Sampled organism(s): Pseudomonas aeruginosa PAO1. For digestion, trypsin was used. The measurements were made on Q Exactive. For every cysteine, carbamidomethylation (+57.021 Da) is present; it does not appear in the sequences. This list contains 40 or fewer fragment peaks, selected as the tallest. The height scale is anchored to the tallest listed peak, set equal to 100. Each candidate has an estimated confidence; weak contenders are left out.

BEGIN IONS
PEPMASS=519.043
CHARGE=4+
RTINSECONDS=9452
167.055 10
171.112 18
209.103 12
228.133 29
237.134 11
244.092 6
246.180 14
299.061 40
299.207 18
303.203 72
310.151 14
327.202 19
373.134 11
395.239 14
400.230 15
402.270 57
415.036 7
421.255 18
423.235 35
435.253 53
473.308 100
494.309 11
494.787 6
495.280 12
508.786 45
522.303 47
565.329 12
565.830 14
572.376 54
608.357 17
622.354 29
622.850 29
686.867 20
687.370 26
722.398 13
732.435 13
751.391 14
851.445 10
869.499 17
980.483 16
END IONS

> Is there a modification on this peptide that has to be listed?
None to report.

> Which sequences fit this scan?
LTAHVPLHFINEEVAVGVK (very strong, 99%)

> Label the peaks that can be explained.
internal VA 171.11 | internal AH 209.10 | internal IN 228.13 | internal HV 237.13 | internal NE 244.09 | y2 246.18 | y3 303.20 | internal TAH 310.15 | internal VAVG 327.20 | internal NEE 373.13 | a4 395.24 | y4 402.27 | b4 423.24 | b8²⁺ 435.25 | y5 473.31 | a5 494.31 | b9²⁺ 508.79 | b5 522.30 | b10²⁺ 565.33 | b10²⁺ iso1 565.83 | y6 572.38 | internal PLHFI 608.36 | b11²⁺ 622.35 | b11²⁺ iso1 622.85 | b12²⁺ 686.87 | b12²⁺ iso1 687.37 | internal PLHFIN 722.40 | b7 732.44 | b13²⁺ 751.39 | b8 869.50

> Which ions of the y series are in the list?
y2, y3, y4, y5 and y6.

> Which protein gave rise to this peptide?
Large ribosomal subunit protein bL25 (rplY, Q9HVC4), residues 103 to 121.

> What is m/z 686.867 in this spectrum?
The peak at m/z 686.867 is the ion b12²⁺, which here means the first 12 residues (LTAHVPLHFINE), charge 2+.

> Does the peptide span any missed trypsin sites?
Zero missed sites.